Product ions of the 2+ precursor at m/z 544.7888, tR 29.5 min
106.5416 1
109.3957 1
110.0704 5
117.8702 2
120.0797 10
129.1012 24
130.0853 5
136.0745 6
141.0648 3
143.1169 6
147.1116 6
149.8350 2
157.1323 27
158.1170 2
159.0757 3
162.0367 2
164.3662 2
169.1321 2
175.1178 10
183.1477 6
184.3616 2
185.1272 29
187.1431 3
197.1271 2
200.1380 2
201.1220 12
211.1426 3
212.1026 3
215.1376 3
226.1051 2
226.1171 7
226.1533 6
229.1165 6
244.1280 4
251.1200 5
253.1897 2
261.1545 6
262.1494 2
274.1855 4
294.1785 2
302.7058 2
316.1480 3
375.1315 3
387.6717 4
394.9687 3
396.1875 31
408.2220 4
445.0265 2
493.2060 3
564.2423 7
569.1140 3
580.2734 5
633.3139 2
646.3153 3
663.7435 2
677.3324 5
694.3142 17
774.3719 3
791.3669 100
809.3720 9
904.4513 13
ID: AIIPNM[+31.9898]IER
How sure: 85%
Modifications: dioxidation on M6; Calculated mass: 1087.5696 Da; Intensity explained: 55%; Measured neutral mass: 1087.563 Da
Fragment matches: 175.1178: y1; 580.2734: y4; 694.3142: y5; 791.3669: y6; 396.1875: y6++; 904.4513: y7; 185.1272: b2; 387.6717: y6-NH3++; 157.1323: a2; 183.1477: internal-IP-CO; 211.1426: internal-IP; 212.1026: internal-PN; 375.1315: internal-PNM[+31.9898]

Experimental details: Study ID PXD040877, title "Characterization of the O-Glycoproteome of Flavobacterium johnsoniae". organism=Flavobacterium johnsoniae UW101. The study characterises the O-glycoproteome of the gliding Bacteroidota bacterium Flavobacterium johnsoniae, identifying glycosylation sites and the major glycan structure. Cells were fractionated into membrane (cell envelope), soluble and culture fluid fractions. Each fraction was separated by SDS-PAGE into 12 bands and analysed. The sample: strain: UW101; material: soluble fraction; extract: SDS-PAGE gel bands, trypsin digest. Digested with trypsin. MS instrument: Orbitrap Fusion Lumos.